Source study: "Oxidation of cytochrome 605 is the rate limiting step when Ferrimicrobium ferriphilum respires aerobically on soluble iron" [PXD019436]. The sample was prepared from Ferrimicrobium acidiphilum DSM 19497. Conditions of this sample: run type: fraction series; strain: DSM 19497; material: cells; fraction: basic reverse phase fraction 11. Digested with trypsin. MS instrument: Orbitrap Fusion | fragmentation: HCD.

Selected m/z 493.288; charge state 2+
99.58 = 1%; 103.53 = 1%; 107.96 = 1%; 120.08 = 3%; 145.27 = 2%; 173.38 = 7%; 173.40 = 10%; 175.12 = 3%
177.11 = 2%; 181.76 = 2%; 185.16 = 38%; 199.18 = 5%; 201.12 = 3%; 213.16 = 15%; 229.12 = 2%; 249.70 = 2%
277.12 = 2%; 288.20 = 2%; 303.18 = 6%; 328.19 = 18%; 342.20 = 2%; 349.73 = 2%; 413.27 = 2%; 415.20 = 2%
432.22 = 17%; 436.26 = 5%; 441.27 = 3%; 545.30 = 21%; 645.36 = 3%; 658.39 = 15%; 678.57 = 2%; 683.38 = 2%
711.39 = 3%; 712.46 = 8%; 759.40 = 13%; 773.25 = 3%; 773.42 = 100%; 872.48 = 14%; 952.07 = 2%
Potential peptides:
* LVDLLEAGR, firm
Modified residues: none
Formula: C43H76N12O14
Calculated mass: 984.5604 Da
Intensity explained: 74%
Bonds covered: 7 of 8
Measured neutral mass: 984.561 Da
Order taken from the database: A7-G8
Fragment annotation: y1 (175.12), y3 (303.18), y4 (432.22), y5 (545.30), y6 (658.39), y7 (773.42), y8 (872.48), b2 (213.16), b3 (328.19), a2 (185.16), internal DL-CO (201.12), internal DL (229.12), internal DLL (342.20)